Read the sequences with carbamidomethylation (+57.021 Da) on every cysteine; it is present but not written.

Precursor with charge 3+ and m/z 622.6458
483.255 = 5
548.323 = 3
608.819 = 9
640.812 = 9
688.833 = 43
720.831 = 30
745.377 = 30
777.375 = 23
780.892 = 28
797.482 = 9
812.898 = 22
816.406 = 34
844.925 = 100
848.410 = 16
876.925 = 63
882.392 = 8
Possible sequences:
1. LGAAICWENRM[Oxidation]PLYR | leaning
2. IGAAICWENRM[Oxidation]PLYR | doubtful
Mass alone cannot separate the I and L versions.
Explained peaks, assuming the first: 483.26 [y7++], 548.32 [y4], 608.82 [y9-CH4SO++], 640.81 [y9++], 688.83 [y10-CH4SO++], 720.83 [y10++], 745.38 [y11-CH4SO++], 777.38 [y11++], 780.89 [y12-CH4SO++], 812.90 [y12++], 844.93 [y14-CH4SO++], 848.41 [y13++], 876.93 [y14++]

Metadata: Species of origin: Arabidopsis thaliana. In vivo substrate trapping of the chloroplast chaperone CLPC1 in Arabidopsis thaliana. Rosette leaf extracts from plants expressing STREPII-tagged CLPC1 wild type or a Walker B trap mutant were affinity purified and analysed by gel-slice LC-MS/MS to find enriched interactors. The sample: material: rosette leaf, StrepTactin affinity eluate. The enzyme used for digestion was trypsin. The mass spectrometer was Q Exactive.